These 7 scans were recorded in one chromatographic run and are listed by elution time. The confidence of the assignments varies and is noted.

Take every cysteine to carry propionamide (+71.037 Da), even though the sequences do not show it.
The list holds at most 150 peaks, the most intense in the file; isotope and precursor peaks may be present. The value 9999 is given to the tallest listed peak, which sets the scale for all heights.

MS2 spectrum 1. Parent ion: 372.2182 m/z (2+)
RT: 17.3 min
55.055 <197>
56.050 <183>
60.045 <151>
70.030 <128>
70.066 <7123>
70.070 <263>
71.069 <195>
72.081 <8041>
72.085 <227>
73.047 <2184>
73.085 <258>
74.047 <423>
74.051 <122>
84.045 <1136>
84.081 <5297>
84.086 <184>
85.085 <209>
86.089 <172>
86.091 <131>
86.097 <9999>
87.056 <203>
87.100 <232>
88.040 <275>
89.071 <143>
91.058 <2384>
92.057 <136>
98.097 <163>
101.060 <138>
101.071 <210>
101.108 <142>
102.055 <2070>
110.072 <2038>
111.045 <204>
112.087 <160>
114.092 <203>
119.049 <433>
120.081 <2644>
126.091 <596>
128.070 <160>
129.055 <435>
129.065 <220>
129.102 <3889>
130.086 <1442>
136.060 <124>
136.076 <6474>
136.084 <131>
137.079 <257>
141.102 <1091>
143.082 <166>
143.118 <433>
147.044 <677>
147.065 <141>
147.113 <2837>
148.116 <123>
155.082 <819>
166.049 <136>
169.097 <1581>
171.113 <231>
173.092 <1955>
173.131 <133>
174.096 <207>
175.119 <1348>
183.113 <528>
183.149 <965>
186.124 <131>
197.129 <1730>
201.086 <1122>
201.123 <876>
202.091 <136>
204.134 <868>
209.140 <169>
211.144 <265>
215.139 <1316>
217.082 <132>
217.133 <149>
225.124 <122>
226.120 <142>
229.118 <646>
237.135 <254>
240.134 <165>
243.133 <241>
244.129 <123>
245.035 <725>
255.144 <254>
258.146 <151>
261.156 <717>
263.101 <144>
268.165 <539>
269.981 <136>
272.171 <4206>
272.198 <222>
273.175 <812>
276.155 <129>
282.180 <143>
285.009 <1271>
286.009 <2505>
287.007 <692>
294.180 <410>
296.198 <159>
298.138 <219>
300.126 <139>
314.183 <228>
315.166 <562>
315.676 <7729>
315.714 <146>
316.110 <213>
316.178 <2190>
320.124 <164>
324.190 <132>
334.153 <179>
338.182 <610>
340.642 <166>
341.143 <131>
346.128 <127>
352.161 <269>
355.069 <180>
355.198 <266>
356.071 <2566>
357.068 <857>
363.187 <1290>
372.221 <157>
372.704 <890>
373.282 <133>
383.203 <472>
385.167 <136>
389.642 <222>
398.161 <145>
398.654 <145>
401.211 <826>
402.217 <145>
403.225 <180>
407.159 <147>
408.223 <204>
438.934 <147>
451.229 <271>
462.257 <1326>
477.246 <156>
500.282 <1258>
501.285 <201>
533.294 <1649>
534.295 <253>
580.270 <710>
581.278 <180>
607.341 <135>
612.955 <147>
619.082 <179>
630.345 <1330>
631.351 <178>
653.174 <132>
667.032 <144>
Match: LPAVSEK [fairly high, 95%]
Modified residues: none | Chemical formula: C33H58N8O11 | Mass error: -0.9 ppm | Source protein: Pyruvate kinase PKM (PKM, P14618) | Location: 218-224
Interpreted peaks:
60.045,S immonium
70.066,P immonium
71.069,P immonium 13C
72.081,V immonium
73.085,V immonium 13C
84.045,E-H2O immonium
84.081,K-NH3 immonium
85.085,K-NH3 immonium 13C
86.097,L/I immonium
87.100,L/I immonium 13C
101.108,K immonium
102.055,E immonium
129.102,y1-H2O
130.086,y1-NH3
147.113,y1
148.116,y1 13C
183.149,a2
211.144,b2
258.146,y2-H2O
268.165,internal PAV
276.155,y2
282.180,b3
315.676,y6²⁺
316.178,y6²⁺ 13C
355.198,internal PAVS
363.187,y3
372.221,precursor²⁺
462.257,y4
533.294,y5
534.295,y5 13C
630.345,y6
631.351,y6 13C

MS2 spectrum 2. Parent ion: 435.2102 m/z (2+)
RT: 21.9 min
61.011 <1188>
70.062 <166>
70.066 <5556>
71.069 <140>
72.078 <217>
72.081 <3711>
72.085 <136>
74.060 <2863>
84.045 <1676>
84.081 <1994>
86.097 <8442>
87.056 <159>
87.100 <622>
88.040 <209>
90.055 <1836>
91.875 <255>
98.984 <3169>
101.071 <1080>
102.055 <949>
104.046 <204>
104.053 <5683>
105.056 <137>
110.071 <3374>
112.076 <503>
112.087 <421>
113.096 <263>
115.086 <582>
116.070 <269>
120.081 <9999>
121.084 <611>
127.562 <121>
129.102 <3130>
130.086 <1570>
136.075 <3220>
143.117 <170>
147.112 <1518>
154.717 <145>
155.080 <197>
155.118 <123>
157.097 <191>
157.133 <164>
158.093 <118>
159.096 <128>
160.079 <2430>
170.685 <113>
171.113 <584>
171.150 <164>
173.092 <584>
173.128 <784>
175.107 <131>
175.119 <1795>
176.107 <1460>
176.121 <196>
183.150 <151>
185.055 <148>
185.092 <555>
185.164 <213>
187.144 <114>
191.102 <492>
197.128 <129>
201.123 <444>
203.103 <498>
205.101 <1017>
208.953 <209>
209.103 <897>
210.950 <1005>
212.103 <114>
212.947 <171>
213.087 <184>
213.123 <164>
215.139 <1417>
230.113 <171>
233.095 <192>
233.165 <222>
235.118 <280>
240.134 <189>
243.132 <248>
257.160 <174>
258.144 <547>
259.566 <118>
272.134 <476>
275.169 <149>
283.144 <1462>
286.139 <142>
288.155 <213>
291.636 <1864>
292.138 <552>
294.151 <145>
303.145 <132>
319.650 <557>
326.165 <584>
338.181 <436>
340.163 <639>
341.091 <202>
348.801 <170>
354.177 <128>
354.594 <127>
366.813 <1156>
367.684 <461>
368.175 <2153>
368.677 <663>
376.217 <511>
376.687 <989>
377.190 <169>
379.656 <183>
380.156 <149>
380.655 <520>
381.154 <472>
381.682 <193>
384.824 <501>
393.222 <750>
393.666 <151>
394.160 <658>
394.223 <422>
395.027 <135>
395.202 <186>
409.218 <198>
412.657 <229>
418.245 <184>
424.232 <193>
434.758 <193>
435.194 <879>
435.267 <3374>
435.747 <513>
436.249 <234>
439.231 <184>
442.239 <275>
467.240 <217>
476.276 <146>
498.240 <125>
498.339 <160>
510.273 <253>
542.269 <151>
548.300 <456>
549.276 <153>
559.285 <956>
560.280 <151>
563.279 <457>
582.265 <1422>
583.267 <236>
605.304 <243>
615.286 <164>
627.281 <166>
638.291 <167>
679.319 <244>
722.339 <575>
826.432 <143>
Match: FYRDPTA [medium, 75%]
Interpreted peaks:
70.066,P immonium
71.069,P immonium 13C
74.060,T immonium
88.040,D immonium
90.055,y1
112.087,R-NH3 immonium
120.081,F immonium
121.084,F immonium 13C
136.075,Y immonium
173.092,y2-H2O
191.102,y2
283.144,a2
288.155,y3
291.636,b4²⁺
292.138,b4²⁺ 13C
340.163,b5²⁺
381.682,b6-H2O²⁺
467.240,b3
559.285,y5
582.265,b4
583.267,b4 13C
679.319,b5
722.339,y6

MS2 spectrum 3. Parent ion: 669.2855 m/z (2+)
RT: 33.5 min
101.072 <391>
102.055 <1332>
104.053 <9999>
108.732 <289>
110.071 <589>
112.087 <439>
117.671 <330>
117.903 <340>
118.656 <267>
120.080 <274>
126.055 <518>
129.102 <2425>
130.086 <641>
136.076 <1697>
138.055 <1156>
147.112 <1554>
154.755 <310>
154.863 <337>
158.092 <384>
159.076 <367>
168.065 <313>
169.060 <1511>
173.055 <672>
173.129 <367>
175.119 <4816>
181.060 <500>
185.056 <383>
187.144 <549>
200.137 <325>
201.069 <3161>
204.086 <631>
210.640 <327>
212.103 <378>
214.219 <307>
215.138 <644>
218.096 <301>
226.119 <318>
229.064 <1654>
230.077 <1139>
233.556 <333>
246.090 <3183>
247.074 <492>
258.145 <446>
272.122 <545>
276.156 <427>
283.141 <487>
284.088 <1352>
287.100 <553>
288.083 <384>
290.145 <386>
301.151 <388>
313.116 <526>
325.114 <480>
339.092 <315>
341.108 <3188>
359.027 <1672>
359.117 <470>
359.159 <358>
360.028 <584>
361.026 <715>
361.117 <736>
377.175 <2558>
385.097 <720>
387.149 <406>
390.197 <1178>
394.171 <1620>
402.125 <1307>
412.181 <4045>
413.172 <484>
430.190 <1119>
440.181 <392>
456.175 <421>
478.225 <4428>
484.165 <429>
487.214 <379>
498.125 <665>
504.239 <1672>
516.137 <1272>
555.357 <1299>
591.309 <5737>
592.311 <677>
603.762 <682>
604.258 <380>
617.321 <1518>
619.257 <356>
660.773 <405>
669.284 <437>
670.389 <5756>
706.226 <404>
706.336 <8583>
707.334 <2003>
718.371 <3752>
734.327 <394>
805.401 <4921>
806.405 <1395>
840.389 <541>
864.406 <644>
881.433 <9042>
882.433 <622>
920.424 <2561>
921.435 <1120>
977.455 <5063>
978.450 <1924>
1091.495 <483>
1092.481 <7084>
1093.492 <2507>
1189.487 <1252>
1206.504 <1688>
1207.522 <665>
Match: MNN[Deamidated]GDVDLTSDR [high, 99%]
Modified residues: deamidation on N3 | Chemical formula: C51H84N16O24S | Mass error: -0.0 ppm | Source protein: Contactin-1 (CNTN1, Q12860) | Location: 79-90
Interpreted peaks:
104.053,M immonium
112.087,R-NH3 immonium
158.092,y1-NH3
173.055,internal N[Deamidated]G
175.119,y1
187.144,internal LT-CO
215.138,internal LT
218.096,a2
229.064,b2-NH3
230.077,internal NN[Deamidated]
246.090,b2
272.122,internal GDV
287.100,internal NN[Deamidated]G
288.083,internal N[Deamidated]GD
290.145,y2
361.117,b3
377.175,y3
387.149,internal N[Deamidated]GDV
402.125,internal NN[Deamidated]GD
478.225,y4
516.137,b5-NH3
591.309,y5
592.311,y5 13C
603.762,y11²⁺
604.258,y11²⁺ 13C
660.773,precursor-NH3²⁺
669.284,precursor²⁺
706.336,y6
707.334,y6 13C
805.401,y7
806.405,y7 13C
920.424,y8
921.435,y8 13C
977.455,y9
978.450,y9 13C
1092.481,y10
1093.492,y10 13C
1189.487,y11-NH3
1206.504,y11

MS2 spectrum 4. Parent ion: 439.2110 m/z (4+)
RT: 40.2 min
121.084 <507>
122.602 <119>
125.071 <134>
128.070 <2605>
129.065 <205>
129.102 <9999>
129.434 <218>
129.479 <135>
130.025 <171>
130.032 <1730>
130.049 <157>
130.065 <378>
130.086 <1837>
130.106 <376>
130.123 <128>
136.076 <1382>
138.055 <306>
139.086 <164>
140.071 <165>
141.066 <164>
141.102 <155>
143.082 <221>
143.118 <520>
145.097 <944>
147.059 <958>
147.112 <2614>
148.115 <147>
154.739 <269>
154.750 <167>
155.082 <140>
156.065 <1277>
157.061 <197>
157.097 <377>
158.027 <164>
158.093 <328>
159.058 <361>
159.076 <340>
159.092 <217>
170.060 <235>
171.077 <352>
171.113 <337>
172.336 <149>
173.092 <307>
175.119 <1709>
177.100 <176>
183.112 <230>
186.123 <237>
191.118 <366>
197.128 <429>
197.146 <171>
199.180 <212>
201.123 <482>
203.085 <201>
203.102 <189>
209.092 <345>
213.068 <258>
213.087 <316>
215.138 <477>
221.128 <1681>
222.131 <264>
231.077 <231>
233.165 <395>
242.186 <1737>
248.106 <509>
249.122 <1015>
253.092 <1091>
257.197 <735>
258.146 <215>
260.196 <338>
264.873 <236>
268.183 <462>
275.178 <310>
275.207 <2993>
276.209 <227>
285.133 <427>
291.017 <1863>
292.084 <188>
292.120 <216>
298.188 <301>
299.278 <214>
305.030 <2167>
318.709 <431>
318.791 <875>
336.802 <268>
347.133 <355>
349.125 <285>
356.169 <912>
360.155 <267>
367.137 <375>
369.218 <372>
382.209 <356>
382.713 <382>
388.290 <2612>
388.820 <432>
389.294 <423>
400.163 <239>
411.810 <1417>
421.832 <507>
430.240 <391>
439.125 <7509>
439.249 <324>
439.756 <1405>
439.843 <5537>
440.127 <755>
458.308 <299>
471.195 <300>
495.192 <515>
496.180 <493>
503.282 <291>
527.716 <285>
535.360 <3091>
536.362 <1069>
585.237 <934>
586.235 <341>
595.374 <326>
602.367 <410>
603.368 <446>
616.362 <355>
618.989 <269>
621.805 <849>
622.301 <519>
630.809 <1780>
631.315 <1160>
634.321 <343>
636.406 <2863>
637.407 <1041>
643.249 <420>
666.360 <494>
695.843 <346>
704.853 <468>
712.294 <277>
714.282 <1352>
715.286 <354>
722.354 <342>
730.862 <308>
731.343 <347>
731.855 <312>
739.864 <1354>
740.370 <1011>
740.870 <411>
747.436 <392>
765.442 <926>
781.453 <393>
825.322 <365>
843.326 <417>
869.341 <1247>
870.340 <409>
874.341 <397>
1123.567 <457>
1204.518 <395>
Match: CTAFHDNEETFLKK [high, 99%]
Modified residues: only the fixed ones | Chemical formula: C77H116N20O25S | Mass error: +0.4 ppm | Source protein: Albumin (ALB, P02768) | Location: 148-161
Interpreted peaks:
129.102,y1-H2O
130.086,y1-NH3
147.059,a1
147.112,y1
148.115,y1 13C
248.106,a2
257.197,y2-H2O
268.183,y4²⁺
275.207,y2
276.209,y2 13C
318.709,y5²⁺
347.133,b3
356.169,internal AFH
367.137,internal HDN
388.290,y3
389.294,y3 13C
400.163,internal FHD
471.195,internal AFHD
495.192,b8²⁺
496.180,internal HDNE
535.360,y4
536.362,y4 13C
621.805,y10-H2O²⁺
622.301,y10-H2O²⁺ 13C
630.809,y10²⁺
631.315,y10²⁺ 13C
636.406,y5
637.407,y5 13C
695.843,y11-NH3²⁺
730.862,y12-H2O²⁺
731.343,y12-NH3²⁺
739.864,y12²⁺
740.370,y12²⁺ 13C
740.870,y12²⁺ 13C2
747.436,y6-H2O
765.442,y6
1123.567,y9

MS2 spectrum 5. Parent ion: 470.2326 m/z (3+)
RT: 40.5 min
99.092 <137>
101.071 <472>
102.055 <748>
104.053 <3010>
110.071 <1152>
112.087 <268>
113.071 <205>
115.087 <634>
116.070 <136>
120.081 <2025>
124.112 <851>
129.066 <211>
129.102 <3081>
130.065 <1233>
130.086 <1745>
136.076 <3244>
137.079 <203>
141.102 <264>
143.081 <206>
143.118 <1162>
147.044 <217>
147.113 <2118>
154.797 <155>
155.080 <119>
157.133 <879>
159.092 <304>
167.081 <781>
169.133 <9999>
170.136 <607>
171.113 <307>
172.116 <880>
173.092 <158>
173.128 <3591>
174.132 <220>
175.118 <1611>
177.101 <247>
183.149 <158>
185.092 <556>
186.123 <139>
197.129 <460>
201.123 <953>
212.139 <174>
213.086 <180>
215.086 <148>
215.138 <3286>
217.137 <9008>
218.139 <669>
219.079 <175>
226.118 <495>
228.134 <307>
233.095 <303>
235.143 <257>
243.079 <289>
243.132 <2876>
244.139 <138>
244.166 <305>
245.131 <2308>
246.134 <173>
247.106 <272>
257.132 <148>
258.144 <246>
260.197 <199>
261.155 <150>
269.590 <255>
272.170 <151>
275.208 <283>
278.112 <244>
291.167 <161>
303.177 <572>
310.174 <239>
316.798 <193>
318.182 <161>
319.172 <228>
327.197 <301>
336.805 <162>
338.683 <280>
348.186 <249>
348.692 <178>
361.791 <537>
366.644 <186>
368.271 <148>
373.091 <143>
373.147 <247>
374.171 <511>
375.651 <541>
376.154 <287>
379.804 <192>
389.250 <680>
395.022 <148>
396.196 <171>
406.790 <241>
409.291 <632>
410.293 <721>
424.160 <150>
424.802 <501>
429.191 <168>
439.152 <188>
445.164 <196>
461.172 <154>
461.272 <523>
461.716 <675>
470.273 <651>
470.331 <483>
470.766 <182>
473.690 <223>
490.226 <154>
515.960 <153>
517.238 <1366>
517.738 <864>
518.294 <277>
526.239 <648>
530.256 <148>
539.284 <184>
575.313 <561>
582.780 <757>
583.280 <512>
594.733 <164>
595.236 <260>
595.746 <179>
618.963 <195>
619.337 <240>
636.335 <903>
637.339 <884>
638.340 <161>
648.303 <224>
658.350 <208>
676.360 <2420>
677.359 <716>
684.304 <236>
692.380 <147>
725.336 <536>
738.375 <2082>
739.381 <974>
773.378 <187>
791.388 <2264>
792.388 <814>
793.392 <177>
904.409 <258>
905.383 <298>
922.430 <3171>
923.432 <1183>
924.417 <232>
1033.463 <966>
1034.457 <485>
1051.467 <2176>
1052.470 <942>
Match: LNVLEAEMSPQR + a sodium ion in place of a proton (+21.982 Da) (site open) [very low, 35%]
Interpreted peaks:
101.071,Q immonium
102.055,E immonium
104.053,M immonium
112.087,R-NH3 immonium
175.118,y1
228.134,b2
303.177,y2
310.174,b3-NH3
327.197,b3
374.171,y6²⁺
648.303,y11²⁺
773.378,b7-H2O
791.388,b7
792.388,b7 13C
793.392,b7 13C2
904.409,b8-H2O
922.430,b8
923.432,b8 13C

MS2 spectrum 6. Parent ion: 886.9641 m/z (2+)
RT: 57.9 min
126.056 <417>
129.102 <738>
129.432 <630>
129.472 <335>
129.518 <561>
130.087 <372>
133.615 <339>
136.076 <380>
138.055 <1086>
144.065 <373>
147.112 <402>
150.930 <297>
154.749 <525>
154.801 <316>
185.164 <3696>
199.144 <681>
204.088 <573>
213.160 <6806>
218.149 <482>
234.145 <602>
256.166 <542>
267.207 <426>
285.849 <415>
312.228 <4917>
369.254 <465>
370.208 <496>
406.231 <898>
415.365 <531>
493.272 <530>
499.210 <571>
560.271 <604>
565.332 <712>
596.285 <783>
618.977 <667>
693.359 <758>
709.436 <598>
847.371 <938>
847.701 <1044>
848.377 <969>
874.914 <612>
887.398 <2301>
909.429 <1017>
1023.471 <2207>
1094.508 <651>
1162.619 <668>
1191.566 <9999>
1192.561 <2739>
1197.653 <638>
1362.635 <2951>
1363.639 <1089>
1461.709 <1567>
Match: VIVVGNPANTN[Deamidated]CLTASK [fairly high, 90%]
Modified residues: deamidation on N11 | Chemical formula: C75H129N21O26S | Mass error: -0.1 ppm | Source protein: Malate dehydrogenase, cytoplasmic (MDH1, P40925) | Location: 126-142
Interpreted peaks:
129.102,y1-H2O
130.087,y1-NH3
147.112,y1
185.164,a2
199.144,internal VV
213.160,b2
234.145,y2
256.166,internal VVG
312.228,b3
370.208,internal VVGN
406.231,y4
565.332,b6-NH3
596.285,y11²⁺
693.359,y6
909.429,y8
1023.471,y9
1094.508,y10
1191.566,y11
1192.561,y11 13C
1362.635,y13
1363.639,y13 13C
1461.709,y14

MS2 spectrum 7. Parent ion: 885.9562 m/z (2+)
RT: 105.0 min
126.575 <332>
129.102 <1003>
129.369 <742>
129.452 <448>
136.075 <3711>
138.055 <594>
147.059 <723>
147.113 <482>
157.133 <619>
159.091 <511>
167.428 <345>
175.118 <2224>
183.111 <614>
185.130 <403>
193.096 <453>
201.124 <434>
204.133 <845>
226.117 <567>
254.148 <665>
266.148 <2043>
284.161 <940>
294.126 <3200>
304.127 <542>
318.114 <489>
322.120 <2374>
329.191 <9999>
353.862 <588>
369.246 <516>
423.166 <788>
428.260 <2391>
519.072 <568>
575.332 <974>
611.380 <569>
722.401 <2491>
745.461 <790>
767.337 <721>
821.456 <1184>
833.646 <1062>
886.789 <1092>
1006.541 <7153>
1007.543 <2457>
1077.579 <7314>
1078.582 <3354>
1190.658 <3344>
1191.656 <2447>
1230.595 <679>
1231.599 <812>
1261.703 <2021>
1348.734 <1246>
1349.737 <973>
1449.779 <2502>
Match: CFTSALAGQVFFVPGR [high, 99%]
Modified residues: only the fixed ones | Chemical formula: C82H123N21O21S | Mass error: +3.1 ppm | Source protein: Hyaluronan and proteoglycan link protein 2 (HAPLN2, Q9GZV7) | Location: 240-255
Interpreted peaks:
147.059,a1
157.133,internal AL-CO
175.118,y1
185.130,internal AL
254.148,internal VPG
294.126,a2
322.120,b2
329.191,y3
423.166,b3
428.260,y4
575.332,y5
722.401,y6
821.456,y7
1006.541,y9
1007.543,y9 13C
1077.579,y10
1078.582,y10 13C
1190.658,y11
1191.656,y11 13C
1261.703,y12
1348.734,y13
1349.737,y13 13C
1449.779,y14

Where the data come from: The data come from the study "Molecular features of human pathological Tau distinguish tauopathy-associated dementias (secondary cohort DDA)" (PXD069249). Sample: Homo sapiens. Brain homogenised, sarkosyl-insoluble fraction isolated, FASP digestion with trypsin, C18 desalting; nanoLC (120 min gradient, C18) on Q Exactive, label-free DDA with HCD. The sample: material: brain tissue, Brodmann area 39; extract: sarkosyl-insoluble fraction; clinical group: progressive supranuclear palsy. Peptides were generated by digestion with trypsin. Instrument and fragmentation method: Q Exactive HF, HCD.